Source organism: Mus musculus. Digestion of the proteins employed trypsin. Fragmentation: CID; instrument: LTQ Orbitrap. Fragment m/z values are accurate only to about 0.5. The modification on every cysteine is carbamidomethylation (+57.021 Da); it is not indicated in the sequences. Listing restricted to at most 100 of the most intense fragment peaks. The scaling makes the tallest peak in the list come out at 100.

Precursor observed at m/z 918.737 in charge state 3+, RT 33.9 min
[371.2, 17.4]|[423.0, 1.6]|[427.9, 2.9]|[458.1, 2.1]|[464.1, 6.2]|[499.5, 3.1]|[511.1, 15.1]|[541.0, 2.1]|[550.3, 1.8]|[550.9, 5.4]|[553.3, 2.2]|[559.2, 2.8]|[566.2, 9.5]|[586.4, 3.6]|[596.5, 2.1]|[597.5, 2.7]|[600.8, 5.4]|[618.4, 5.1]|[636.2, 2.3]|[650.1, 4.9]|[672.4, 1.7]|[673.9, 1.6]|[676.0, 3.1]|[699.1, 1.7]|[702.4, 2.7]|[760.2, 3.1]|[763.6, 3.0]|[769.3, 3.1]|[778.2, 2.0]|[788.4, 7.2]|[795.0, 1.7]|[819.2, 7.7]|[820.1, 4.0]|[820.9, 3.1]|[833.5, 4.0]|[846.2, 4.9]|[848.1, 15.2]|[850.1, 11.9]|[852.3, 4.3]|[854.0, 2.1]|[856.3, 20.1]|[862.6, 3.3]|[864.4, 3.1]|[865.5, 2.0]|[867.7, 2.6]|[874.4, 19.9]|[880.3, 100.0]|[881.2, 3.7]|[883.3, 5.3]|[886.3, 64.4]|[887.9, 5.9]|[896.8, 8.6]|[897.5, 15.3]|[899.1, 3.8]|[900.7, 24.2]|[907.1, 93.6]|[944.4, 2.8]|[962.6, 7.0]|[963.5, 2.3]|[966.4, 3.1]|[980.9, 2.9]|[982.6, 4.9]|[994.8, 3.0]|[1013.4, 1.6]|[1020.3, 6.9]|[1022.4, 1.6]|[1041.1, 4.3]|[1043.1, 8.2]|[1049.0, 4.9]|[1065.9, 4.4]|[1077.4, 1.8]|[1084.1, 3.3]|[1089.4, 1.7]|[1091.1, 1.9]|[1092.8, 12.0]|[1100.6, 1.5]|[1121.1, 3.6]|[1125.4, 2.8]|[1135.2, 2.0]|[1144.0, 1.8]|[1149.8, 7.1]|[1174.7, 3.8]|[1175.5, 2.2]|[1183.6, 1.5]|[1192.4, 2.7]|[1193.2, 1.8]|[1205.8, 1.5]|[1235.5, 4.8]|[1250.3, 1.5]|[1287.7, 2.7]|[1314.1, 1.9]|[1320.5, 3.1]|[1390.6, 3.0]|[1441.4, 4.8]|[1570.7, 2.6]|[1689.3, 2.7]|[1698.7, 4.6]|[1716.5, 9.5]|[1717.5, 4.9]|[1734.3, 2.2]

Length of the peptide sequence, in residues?
25 residues.

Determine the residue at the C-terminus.
Arginine (R)

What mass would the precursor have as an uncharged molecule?
The m/z less the proton mass (1.00728), all multiplied by 3, is 2753.189 Da.

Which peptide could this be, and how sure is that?
EGASLLSHS[Phospho]PGTSSQSQPCS[Phospho]PKPVR
Chance of being right: 90%
Could also be: EGASLLS[Phospho]HSPGTSSQSQPCS[Phospho]PKPVR 10%
Same sequence; the site is what is uncertain.

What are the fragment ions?
mz,ion
886.3,prec-H3PO4^3
371.2,y3
848.1,y16-H3PO4^2 or y15^2
511.1,y8^2
1092.8,y19^2
566.2,y15^3
896.8,y16^2
1020.3,y8
1049.0,y18^2
864.4,b9-H3PO4
499.5,y4
769.3,y13^2
944.4,b9-H2O
553.3,b6-H2O
458.1,b5
596.5,y5
865.5,b9-H3PO4+i

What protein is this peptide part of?
mRNA (2'-O-methyladenosine-N(6)-)-methyltransferase (Pcif1, P59114), residues 11 to 35.